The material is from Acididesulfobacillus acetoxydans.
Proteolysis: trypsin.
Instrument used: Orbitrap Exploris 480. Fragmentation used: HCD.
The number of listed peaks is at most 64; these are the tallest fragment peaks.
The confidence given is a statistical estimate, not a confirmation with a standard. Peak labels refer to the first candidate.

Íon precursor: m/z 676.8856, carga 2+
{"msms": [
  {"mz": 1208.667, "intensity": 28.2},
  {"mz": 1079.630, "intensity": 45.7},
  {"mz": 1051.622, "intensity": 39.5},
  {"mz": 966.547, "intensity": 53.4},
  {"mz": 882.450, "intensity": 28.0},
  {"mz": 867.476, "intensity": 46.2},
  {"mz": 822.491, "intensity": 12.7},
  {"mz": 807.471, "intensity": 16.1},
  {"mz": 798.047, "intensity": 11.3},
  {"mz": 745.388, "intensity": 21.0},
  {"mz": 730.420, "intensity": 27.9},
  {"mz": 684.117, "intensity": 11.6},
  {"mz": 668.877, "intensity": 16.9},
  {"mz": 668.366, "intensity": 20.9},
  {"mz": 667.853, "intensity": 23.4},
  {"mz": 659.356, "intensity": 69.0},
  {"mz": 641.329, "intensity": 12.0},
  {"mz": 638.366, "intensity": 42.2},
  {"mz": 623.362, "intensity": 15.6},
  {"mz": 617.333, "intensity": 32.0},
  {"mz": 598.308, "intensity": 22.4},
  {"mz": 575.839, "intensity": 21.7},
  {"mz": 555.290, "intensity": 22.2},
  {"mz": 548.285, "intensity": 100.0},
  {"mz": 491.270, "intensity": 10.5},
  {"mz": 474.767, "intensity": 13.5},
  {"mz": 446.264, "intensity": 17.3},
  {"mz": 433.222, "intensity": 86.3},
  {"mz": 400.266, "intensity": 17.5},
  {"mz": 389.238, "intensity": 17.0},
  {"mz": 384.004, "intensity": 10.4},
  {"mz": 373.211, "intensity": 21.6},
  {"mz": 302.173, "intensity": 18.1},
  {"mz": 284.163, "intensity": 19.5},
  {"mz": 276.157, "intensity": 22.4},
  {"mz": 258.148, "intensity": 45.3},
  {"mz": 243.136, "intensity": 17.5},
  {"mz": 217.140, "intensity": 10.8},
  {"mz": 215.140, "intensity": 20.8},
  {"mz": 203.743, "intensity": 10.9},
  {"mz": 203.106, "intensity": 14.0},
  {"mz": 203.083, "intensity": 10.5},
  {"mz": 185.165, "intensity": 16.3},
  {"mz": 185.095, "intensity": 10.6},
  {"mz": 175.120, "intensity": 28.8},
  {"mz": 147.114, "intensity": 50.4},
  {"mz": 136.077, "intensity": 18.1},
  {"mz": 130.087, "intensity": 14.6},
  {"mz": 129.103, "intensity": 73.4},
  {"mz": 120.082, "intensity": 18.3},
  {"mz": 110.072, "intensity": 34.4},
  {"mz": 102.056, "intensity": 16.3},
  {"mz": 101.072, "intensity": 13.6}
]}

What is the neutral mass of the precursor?
By the relation M = (m/z − 1.00728) × 2, M is 1351.757 Da.

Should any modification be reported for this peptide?
No modifications to list.

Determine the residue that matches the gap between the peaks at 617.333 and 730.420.
The spacing of 113.087 matches leucine or isoleucine (L/I), whose residue mass is 113.084.

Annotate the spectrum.
129.103 y1-H2O+; 147.114 y1+; 867.476 y8+; 258.148 y2-NH3+; 110.072 imm. H; 617.333 y6+; 730.420 y7+; 575.839 y11++; 373.211 b4+; 668.366 precursor-NH3++; 284.163 b3-H2O+; 302.173 b3+; 102.056 imm. E; 807.471 b8+; 623.362 b6+; 130.087 y1-NH3+; 203.106 b2+; 101.072 imm. Q; 185.095 b2-H2O+

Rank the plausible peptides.
TTVALHIAAEAQK [very high]

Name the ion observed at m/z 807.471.
For m/z 807.471, the assignment is b8+: the first 8 residues (TTVALHIA), charge 1+.

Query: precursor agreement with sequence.
m/z calculated: 676.8803. Resulting error: +7.9 ppm.

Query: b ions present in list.
b2, b3, b4, b6 and b8.

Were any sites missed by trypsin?
Zero missed sites.